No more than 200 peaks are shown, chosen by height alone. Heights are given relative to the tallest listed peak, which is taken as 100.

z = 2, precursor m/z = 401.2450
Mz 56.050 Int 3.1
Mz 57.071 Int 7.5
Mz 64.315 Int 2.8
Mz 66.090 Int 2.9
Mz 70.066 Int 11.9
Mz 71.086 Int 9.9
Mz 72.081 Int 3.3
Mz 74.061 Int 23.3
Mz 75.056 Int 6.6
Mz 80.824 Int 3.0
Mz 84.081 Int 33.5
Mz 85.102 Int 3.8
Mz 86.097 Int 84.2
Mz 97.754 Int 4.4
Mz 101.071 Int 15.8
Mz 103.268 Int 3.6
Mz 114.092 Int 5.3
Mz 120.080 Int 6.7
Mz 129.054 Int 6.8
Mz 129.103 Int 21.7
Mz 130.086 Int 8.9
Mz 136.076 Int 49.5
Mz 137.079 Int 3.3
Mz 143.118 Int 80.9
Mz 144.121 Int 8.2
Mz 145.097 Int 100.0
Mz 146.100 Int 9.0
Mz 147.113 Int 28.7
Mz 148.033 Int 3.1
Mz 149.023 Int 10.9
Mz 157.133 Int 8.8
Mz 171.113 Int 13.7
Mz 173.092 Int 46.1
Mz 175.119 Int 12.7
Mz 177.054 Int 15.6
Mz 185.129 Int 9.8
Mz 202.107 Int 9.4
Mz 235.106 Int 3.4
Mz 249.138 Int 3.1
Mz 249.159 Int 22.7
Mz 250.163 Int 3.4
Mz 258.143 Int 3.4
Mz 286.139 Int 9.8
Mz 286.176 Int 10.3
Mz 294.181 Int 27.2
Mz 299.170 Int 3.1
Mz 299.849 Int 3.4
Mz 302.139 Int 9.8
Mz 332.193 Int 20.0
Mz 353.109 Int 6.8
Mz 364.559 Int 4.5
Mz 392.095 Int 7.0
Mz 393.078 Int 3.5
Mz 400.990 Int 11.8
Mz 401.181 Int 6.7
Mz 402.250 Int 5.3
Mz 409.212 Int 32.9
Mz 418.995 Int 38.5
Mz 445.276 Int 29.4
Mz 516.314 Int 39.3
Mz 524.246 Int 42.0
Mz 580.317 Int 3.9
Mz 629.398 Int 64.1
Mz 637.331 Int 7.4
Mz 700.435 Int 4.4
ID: TALALGQK
Confidence in the match: very strong, 99%
Not ruled out: -
Monoisotopic mass: 800.4756 Da; Precursor error: -0.2 ppm; Explained intensity: 60%; Bonds covered: 6 of 7; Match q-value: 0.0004; Observed mass: 800.475 Da
Interpreted peaks:
* 147.113 = y1
* 332.193 = y3
* 445.276 = y4
* 516.314 = y5
* 629.398 = y6
* 700.435 = y7
* 173.092 = b2
* 286.176 = b3
* 129.103 = y1-18
* 130.086 = y1-17
* 258.143 = y2-17
* 74.061 = a1
* 145.097 = a2
* 143.118 = int LG-28
* 157.133 = int AL-28
* 171.113 = int LG
* 185.129 = int AL
* 299.170 = int LGQ
* 84.081 = imm(K-17)
* 86.097 = imm(L/I)
* 101.071 = imm(Q)
* 144.121 = int LG-28 isotope
* 146.100 = a2 isotope

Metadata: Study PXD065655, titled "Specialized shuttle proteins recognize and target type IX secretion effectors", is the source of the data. This one is from Flavobacterium johnsoniae. Sample details: strain: CJ1827 (streptomycin-resistant derivative of ATCC 17061); material: cell lysate; medium: Casitone Yeast Extract (CYE); extract: anti-GFP co-immunoprecipitation after DSSO cross-linking. The protease here was trypsin. Instrument = Q Exactive Plus. Fragment peaks have been charge-reduced to 1+ wherever their charge could be determined.